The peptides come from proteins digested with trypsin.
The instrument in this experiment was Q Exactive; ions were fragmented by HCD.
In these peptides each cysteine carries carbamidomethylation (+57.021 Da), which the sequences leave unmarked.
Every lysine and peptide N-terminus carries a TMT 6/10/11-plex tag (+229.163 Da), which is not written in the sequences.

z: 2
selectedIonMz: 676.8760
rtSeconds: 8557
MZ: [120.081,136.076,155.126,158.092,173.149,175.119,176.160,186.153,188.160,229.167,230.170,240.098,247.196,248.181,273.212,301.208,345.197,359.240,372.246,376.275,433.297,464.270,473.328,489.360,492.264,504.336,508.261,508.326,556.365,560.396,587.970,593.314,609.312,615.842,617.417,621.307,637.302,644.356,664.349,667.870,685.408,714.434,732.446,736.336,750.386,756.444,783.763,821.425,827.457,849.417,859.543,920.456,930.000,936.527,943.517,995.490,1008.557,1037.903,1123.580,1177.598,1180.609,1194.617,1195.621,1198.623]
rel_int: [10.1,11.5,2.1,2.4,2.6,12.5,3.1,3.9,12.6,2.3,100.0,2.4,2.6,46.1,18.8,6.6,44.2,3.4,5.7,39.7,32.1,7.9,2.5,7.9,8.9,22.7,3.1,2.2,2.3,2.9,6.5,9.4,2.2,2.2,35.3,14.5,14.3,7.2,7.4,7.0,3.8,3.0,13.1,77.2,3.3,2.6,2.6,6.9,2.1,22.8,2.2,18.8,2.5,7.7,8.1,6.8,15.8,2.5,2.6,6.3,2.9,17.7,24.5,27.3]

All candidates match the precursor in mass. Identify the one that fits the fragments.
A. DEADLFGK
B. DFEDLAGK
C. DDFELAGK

Answer: B
Ion matches (b and y): 5 for A, 12 for B and 9 for C.

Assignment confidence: confident
Interpreted peaks: y1+ 376.275 | y2+ 433.297 | y3+ 504.336 | y4+ 617.417 | y5+ 732.446 | y7+ 1008.557 | b1+ 345.197 | b2+ 492.264 | b3+ 621.307 | b4+ 736.336 | b5+ 849.417 | b6+ 920.456 | y5-H2O+ 714.434 | a2+ 464.270 | a3+ 593.314 | a5+ 821.425 | prec-H2O++ 667.870 | imm. F 120.081 | tag ion 230.170